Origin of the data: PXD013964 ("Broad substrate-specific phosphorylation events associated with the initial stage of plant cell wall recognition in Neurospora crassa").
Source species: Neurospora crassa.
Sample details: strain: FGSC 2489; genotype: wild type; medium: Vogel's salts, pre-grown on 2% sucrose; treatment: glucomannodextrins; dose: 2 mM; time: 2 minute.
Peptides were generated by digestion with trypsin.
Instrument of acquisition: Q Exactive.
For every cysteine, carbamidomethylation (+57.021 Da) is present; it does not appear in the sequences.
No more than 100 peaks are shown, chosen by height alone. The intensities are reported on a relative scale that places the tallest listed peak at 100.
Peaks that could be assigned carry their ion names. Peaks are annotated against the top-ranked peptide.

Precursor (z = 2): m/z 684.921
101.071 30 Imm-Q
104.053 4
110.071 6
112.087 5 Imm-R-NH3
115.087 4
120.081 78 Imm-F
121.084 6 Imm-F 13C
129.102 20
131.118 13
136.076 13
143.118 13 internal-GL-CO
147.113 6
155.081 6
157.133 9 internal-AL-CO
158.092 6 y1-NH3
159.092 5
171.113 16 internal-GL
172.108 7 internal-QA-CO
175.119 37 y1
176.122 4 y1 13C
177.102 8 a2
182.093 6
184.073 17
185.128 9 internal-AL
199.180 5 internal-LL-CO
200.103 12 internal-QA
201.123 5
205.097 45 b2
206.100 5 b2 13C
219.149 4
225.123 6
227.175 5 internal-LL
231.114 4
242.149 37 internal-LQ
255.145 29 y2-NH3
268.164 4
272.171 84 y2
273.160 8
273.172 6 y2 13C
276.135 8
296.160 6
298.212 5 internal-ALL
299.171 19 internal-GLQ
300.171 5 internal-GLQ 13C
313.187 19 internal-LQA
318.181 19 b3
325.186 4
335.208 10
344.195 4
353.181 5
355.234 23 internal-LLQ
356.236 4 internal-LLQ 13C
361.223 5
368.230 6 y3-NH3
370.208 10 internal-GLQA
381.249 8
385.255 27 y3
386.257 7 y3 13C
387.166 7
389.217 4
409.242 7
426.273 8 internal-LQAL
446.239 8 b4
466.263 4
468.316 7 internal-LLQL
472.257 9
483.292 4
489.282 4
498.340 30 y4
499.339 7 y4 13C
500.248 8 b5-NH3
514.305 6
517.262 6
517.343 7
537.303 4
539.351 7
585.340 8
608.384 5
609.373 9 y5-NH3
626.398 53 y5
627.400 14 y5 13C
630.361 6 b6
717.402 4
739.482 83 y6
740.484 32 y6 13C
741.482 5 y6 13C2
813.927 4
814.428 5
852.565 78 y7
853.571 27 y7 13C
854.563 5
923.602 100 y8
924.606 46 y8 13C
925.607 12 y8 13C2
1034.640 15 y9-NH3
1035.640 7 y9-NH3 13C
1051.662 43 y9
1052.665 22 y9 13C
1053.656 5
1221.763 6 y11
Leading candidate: FGLQALLQLLPR, 99%
Molecular formula: C65H109N17O15; Theoretical neutral mass: 1367.8289 Da; Matched intensity: 81%; Bonds covered: 11 of 11; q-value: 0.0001; Protein: General negative regulator of transcription subunit 1 (NCU04766, Q7S687); Protein's organism: Neurospora crassa